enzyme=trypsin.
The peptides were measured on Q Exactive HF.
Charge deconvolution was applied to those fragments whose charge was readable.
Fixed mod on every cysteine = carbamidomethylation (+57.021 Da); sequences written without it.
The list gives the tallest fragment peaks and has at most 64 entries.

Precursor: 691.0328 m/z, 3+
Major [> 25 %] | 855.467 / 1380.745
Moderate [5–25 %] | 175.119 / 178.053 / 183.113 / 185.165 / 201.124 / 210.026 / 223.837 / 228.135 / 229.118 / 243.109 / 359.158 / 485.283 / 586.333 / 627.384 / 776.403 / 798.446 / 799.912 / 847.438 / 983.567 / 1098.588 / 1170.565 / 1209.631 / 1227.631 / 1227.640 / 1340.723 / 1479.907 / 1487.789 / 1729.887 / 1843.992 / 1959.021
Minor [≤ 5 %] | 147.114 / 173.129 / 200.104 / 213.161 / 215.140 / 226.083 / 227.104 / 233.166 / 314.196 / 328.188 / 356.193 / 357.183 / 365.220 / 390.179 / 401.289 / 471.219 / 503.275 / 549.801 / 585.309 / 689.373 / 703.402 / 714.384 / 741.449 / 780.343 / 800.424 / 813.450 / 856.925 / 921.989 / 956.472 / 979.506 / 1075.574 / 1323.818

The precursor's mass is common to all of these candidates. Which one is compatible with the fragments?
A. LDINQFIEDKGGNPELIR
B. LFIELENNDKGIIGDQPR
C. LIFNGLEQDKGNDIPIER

A, i.e. LDINQFIEDKGGNPELIR. The counts of b and y ions that match are 16 for A, 7 for B and 4 for C.

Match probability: 0.99
Assigned peaks: 175.119 y1, 401.289 y3, 627.384 y5, 314.196 y5++, 798.446 y7, 855.467 y8, 983.567 y9, 1098.588 y10, 549.801 y10++, 1227.631 y11, 1340.723 y12, 1487.789 y13, 1729.887 y15, 921.989 y16++, 979.506 y17++, 229.118 b2, 1209.631 y11-H2O, 799.912 y14-NH3++, 856.925 y15-NH3++, 956.472 b8-NH3, 201.124 a2, 227.104 PE internal, 228.135 IN internal, 243.109 NQ internal, 356.193 INQ internal, 390.179 NQF internal, 471.219 DINQ internal